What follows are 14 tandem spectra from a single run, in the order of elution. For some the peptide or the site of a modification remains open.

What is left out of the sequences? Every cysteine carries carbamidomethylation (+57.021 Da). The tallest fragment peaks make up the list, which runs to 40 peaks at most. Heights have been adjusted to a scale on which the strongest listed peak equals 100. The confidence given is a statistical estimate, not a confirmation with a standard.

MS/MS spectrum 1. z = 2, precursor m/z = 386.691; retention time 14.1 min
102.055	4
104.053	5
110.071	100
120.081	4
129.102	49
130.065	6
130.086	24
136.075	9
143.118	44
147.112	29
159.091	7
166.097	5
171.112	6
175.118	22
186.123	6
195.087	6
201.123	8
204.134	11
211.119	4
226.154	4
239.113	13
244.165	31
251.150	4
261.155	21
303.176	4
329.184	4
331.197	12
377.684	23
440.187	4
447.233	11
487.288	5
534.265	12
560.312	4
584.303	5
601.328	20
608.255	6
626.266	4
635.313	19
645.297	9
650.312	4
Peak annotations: 147.112 is y1; 204.134 is y2; 261.155 is y3; 635.313 is y6; 251.150 is b2; 626.266 is b6; 129.102 is y1-H2O; 130.086 is y1-NH3; 186.123 is y2-H2O; 608.255 is b6-H2O; 377.684 is parent-H2O++; 110.071 is immonium H
Candidates, best first:
1. HITCGGK, 98%
Observed mass: 771.367 Da
Order not fixed by the main ion series: T3-C4

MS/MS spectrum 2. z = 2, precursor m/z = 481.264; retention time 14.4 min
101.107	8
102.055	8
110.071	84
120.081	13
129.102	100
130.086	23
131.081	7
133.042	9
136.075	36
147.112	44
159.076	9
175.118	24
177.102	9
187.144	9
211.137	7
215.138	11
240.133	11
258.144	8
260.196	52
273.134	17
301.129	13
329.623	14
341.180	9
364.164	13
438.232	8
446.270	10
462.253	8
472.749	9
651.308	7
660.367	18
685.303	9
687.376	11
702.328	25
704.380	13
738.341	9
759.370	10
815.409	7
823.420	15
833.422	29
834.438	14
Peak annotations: 147.112 is y1; 260.196 is y2; 462.253 is y4; 704.380 is y6; 833.422 is y7; 258.144 is b2; 702.328 is b6; 815.409 is b7; 129.102 is y1-H2O; 130.086 is y1-NH3; 240.133 is b2-H2O; 685.303 is b6-NH3; 101.107 is a1; 472.749 is parent-NH3++; 102.055 is immonium E
Candidates, best first:
1. KEEISDLK, 98%
Observed mass: 960.513 Da
Order not fixed by the main ion series: E3-I4, S5-D6

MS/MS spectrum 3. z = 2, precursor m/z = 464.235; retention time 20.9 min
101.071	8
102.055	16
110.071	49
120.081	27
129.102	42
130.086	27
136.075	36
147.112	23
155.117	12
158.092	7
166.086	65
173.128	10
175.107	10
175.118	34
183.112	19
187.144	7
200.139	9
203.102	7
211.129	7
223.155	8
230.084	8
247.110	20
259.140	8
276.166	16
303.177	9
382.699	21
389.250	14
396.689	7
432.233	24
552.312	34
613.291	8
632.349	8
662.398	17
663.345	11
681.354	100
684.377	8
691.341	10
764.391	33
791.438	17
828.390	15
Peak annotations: 175.118 is y1; 276.166 is y2; 389.250 is y3; 552.312 is y4; 681.354 is y5; 828.390 is y6; 247.110 is b2; 158.092 is y1-NH3; 259.140 is y2-NH3; 663.345 is y5-H2O; 764.391 is y6-CH4SO; 183.112 is b2-CH4SO; 432.233 is parent-CH4SO++; 102.055 is immonium E; 136.075 is immonium Y
Candidates, best first:
1. VM(+15.99)EYITR, 99%
Observed mass: 926.455 Da
Order not fixed by the main ion series: none

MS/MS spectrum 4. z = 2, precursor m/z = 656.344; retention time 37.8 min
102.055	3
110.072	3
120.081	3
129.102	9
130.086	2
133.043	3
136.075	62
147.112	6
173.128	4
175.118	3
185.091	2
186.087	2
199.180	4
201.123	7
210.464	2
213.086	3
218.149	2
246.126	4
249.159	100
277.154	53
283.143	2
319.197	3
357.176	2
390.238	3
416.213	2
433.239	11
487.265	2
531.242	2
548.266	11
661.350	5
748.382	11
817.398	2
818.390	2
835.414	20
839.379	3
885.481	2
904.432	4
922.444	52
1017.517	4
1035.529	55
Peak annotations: 147.112 is y1; 218.149 is y2; 319.197 is y3; 433.239 is y4; 548.266 is y5; 661.350 is y6; 748.382 is y7; 835.414 is y8; 922.444 is y9; 1035.529 is y10; 277.154 is b2; 390.238 is b3; 129.102 is y1-H2O; 130.086 is y1-NH3; 201.123 is y2-NH3; 416.213 is y4-NH3; 531.242 is y5-NH3; 817.398 is y8-H2O; 818.390 is y8-NH3; 904.432 is y9-H2O; 1017.517 is y10-H2O; 249.159 is a2; 136.075 is immonium Y
Candidates, best first:
1. YIISSSIDNTAK, 50%
2. YLISSSIDNTAK, 50%
Mass alone cannot separate the I and L versions.
Observed mass: 1310.673 Da

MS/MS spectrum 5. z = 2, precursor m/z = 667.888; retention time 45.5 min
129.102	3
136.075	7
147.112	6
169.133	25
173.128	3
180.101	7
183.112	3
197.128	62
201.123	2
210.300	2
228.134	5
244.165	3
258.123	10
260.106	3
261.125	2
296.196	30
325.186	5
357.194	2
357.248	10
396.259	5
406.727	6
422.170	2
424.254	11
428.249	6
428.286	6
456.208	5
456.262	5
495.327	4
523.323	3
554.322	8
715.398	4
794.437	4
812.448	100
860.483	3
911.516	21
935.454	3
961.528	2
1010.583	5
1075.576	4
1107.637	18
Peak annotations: 147.112 is y1; 357.248 is y3; 428.286 is y4; 715.398 is y7; 812.448 is y8; 406.727 is y8++; 911.516 is y9; 456.262 is y9++; 1010.583 is y10; 1107.637 is y11; 554.322 is y11++; 228.134 is b3; 325.186 is b4; 424.254 is b5; 523.323 is b6; 1075.576 is b12; 129.102 is y1-H2O; 794.437 is y8-H2O; 396.259 is a5; 495.327 is a6; 169.133 is internal VP-CO; 197.128 is internal VP; 296.196 is internal VPV; 456.208 is internal PGTEA
Candidates, best first:
1. AGVPVVPGTEAPIK, 99%
Observed mass: 1333.761 Da
Order not fixed by the main ion series: A1-V3, G8-E10

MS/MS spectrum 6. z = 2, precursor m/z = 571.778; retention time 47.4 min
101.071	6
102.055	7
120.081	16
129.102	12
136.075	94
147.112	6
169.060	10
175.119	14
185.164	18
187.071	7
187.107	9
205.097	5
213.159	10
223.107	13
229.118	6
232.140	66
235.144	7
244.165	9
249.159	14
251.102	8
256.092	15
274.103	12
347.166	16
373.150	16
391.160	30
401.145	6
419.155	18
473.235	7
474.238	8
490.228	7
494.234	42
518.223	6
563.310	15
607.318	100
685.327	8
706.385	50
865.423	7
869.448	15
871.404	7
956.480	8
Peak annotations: 175.119 is y1; 232.140 is y2; 347.166 is y3; 494.234 is y4; 607.318 is y5; 706.385 is y6; 869.448 is y7; 956.480 is y8; 187.071 is b2; 274.103 is b3; 169.060 is b2-H2O; 256.092 is b3-H2O; 419.155 is b4-H2O; 518.223 is b5-H2O; 102.055 is a1; 185.164 is internal VL-CO; 213.159 is internal VL; 223.107 is internal SY-CO; 251.102 is internal SY; 120.081 is immonium F; 136.075 is immonium Y
Candidates, best first:
1. EGSYVLFDGR, 99%
Observed mass: 1141.541 Da
Order not fixed by the main ion series: E1-G2

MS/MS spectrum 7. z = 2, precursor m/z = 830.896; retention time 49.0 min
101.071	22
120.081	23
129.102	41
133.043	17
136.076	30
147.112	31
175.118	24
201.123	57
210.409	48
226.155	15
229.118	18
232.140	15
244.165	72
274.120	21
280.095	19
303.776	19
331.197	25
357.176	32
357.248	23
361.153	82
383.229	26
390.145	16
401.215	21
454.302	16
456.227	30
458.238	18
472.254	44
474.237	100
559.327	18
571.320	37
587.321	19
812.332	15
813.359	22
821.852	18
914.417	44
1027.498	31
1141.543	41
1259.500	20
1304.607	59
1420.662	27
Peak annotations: 175.118 is y1; 232.140 is y2; 914.417 is y8; 1027.498 is y9; 1141.543 is y10; 1304.607 is y11; 229.118 is b2; 357.176 is b3; 201.123 is a2; 101.071 is immonium Q; 136.076 is immonium Y
Candidates, best first:
1. DIQYNLTTETSYGR, 99%
Observed mass: 1659.777 Da
Order not fixed by the main ion series: D1-I2, T7-Y12

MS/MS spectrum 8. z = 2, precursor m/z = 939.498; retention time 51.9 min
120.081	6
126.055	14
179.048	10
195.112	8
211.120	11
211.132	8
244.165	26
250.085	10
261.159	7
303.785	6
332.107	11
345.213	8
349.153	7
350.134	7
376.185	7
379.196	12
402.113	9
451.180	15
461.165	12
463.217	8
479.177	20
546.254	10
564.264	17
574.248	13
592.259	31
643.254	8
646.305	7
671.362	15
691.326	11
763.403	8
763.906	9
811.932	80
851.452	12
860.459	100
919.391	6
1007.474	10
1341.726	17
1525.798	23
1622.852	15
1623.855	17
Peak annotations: 244.165 is y2; 345.213 is y3; 1341.726 is y12; 671.362 is y12++; 1525.798 is y14; 763.403 is y14++; 1622.852 is y15; 811.932 is y15++; 860.459 is y16++; 851.452 is y16-H2O++; 195.112 is internal PP; 379.196 is internal PPPS; 763.906 is y14++ M+1; 1623.855 is y15 M+1
Candidates, best first:
1. SAPPPSPSTLQIEVETPK, 90%
Observed mass: 1876.981 Da
Order not fixed by the main ion series: S1-A2, P5-S6, P7-E15, P17-K18

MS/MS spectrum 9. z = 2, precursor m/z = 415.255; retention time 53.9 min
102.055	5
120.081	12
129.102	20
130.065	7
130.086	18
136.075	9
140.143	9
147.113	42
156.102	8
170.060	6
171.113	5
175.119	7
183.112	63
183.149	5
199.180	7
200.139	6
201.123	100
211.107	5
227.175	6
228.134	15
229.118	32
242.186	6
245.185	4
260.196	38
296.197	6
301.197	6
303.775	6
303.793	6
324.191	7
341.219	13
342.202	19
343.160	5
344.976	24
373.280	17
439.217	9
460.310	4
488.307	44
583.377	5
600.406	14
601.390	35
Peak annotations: 147.113 is y1; 260.196 is y2; 373.280 is y3; 488.307 is y4; 601.390 is y5; 301.197 is y5++; 229.118 is b2; 342.202 is b3; 129.102 is y1-H2O; 130.086 is y1-NH3; 242.186 is y2-H2O; 583.377 is y5-H2O; 211.107 is b2-H2O; 324.191 is b3-H2O; 439.217 is b4-H2O; 102.055 is a1; 201.123 is a2; 199.180 is internal LL-CO; 227.175 is internal LL
Candidates, best first:
1. EVLDLLK, 95%
Observed mass: 828.495 Da
Order not fixed by the main ion series: E1-V2

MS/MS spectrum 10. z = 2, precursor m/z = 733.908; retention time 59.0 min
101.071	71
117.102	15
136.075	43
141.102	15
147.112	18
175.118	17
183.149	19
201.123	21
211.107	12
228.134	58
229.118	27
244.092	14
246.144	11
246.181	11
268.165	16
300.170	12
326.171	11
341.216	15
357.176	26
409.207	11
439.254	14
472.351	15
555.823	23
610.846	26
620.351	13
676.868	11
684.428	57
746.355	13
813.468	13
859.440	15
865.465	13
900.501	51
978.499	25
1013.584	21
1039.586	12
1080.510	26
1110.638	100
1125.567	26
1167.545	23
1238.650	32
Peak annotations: 147.112 is y1; 246.181 is y2; 472.351 is y4; 684.428 is y6; 813.468 is y7; 900.501 is y8; 1013.584 is y9; 1110.638 is y10; 555.823 is y10++; 229.118 is b2; 357.176 is b3; 610.846 is y11-H2O++; 211.107 is b2-H2O; 201.123 is a2; 244.092 is internal DQ; 326.171 is internal PDL; 439.254 is internal PDLL; 101.071 is immonium Q
Candidates, best first:
1. LDQPLSEPDLLVK, 99%
Observed mass: 1465.801 Da
Order not fixed by the main ion series: L1-D2, P8-D9

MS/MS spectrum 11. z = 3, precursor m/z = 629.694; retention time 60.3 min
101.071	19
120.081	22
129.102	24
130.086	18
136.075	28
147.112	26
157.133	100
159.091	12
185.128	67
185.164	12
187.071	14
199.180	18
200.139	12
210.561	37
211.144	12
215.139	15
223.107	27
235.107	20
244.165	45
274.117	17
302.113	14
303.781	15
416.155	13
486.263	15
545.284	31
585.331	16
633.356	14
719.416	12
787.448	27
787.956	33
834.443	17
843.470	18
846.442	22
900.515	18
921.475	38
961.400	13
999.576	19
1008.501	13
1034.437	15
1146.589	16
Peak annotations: 147.112 is y1; 244.165 is y2; 486.263 is y4; 585.331 is y5; 900.515 is y8; 999.576 is y9; 787.448 is y14++; 185.128 is b2; 129.102 is y1-H2O; 130.086 is y1-NH3; 843.470 is y15-NH3++; 157.133 is a2; 211.144 is internal PL; 215.139 is internal TL; 101.071 is immonium Q; 787.956 is y14++ M+1
Candidates, best first:
1. ALEPLVHQVTTLVNQPK, 99%
Observed mass: 1886.060 Da
Order not fixed by the main ion series: A1-L2, P4-Q8, T10-L12, N14-Q15
Probable co-eluting peptide: IGPASDGLNIFR/2 at m/z 630.34, with 719.416 is y6; 834.443 is y7; 921.475 is y8; 1146.589 is y11

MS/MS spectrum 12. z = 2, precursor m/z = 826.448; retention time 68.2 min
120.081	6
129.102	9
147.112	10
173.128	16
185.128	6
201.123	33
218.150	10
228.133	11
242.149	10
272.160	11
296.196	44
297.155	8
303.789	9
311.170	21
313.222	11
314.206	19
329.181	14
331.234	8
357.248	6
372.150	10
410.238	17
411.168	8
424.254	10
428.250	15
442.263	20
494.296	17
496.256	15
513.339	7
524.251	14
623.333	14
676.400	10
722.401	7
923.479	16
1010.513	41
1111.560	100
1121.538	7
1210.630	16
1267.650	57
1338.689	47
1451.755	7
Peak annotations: 147.112 is y1; 218.150 is y2; 331.234 is y3; 494.296 is y4; 623.333 is y5; 722.401 is y6; 923.479 is y8; 1010.513 is y9; 1111.560 is y10; 1210.630 is y11; 1267.650 is y12; 1338.689 is y13; 201.123 is b2; 314.206 is b3; 442.263 is b5; 129.102 is y1-H2O; 313.222 is y3-H2O; 296.196 is b3-H2O; 424.254 is b5-H2O; 173.128 is a2; 185.128 is internal IA; 228.133 is internal AGV; 242.149 is internal IAG; 272.160 is internal SIA; 329.181 is internal SIAG
Candidates, best first:
1. ISIAGVTSSNVEYLAK, 99%
Observed mass: 1650.881 Da
Order not fixed by the main ion series: I1-S2, S9-N10

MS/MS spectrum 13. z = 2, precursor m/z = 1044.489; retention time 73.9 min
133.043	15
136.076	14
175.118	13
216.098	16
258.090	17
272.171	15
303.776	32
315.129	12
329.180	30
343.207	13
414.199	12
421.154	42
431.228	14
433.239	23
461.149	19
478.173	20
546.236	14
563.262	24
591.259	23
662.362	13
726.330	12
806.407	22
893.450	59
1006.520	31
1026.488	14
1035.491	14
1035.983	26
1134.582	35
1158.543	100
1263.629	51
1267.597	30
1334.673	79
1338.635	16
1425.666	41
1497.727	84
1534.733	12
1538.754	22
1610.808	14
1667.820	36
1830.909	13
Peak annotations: 175.118 is y1; 272.171 is y2; 343.207 is y3; 662.362 is y6; 806.407 is y8; 893.450 is y9; 1006.520 is y10; 1134.582 is y11; 1263.629 is y12; 1334.673 is y13; 1497.727 is y14; 1610.808 is y15; 1667.820 is y16; 1830.909 is y17; 258.090 is b2; 421.154 is b3; 478.173 is b4; 591.259 is b5; 133.043 is a1; 563.262 is a5; 1035.491 is parent-H2O++; 1035.983 is parent-NH3++; 216.098 is internal GSA; 329.180 is internal QLS; 431.228 is internal PYGL; 136.076 is immonium Y
Candidates, best first:
1. CPYGLYAEQLSGSAFTAPR, 90%
Observed mass: 2086.963 Da
Order not fixed by the main ion series: C1-P2, G12-S13, A14-T16

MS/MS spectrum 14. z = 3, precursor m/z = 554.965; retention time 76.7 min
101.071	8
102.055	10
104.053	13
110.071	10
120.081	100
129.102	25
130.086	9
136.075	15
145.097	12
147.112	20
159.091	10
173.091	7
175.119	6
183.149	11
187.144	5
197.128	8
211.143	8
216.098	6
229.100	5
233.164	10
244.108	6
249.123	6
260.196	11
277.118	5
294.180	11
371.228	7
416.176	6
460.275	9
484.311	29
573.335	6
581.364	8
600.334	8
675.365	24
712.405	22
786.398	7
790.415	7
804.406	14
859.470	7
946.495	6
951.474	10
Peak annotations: 147.112 is y1; 260.196 is y2; 460.275 is y4; 675.365 is y6; 804.406 is y7; 951.474 is y8; 371.228 is b3; 484.311 is b4; 581.364 is b5; 712.405 is b6; 859.470 is b7; 129.102 is y1-H2O; 130.086 is y1-NH3; 786.398 is y7-H2O; 183.149 is internal IP-CO; 211.143 is internal IP; 216.098 is internal SQ; 229.100 is internal PM; 249.123 is internal FE-CO; 277.118 is internal FE; 416.176 is internal ESQA; 101.071 is immonium Q; 102.055 is immonium E; 104.053 is immonium M; 120.081 is immonium F
Candidates, best first:
1. KLEIPMFESQAEIK, 99%
Observed mass: 1661.873 Da
Order not fixed by the main ion series: K1-E3, S9-Q10, A11-E12

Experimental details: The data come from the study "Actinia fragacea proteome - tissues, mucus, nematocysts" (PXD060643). Sample origin: Actinia fragacea. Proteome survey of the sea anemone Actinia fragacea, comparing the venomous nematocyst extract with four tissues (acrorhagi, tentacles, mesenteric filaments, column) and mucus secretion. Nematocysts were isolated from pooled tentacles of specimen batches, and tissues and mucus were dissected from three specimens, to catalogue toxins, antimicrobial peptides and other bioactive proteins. Recorded for this sample: material: nematocysts; extract: SDT buffer protein extract, trypsin digest. The peptides come from proteins digested with trypsin. What were the spectra measured on? Q Exactive HF.